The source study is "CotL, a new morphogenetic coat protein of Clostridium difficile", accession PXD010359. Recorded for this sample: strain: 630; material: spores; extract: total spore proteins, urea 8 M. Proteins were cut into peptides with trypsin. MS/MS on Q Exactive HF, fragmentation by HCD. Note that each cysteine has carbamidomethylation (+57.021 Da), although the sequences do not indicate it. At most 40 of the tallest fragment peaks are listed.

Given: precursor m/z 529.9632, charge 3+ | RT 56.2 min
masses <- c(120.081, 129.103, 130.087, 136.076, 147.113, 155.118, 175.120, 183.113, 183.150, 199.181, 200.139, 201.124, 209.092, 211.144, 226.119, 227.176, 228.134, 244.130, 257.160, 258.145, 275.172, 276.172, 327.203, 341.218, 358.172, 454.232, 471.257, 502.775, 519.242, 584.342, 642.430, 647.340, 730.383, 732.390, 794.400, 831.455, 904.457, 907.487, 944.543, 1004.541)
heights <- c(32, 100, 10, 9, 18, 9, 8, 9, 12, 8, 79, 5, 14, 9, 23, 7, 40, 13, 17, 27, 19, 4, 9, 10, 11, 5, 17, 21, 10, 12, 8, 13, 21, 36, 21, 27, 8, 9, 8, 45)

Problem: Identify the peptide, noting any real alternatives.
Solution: DKNILPLFKEDQK - high

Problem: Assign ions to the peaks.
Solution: imm. F at 120.081, y1-H2O at 129.103, y1-NH3 at 130.087, y1 at 147.113, internal LP-CO at 183.150, internal IL-CO at 199.181, internal LP at 211.144, b2-H2O at 226.119, internal IL at 227.176, b2 at 244.130, y2-H2O at 257.160, y2-NH3 at 258.145, y2 at 275.172, internal FK at 276.172, internal NIL at 341.218, b3 at 358.172, b4-NH3 at 454.232, b4 at 471.257, y8++ at 502.775, y4 at 519.242, b5 at 584.342, y5 at 647.340, internal PLFKED at 730.383, y6 at 794.400, y7 at 907.487, y8 at 1004.541
Likely also present: NLVSALENAK/2 at m/z 529.80, with b2 at 228.134, b3 at 327.203, y7 at 732.390, y8 at 831.455, y9 at 944.543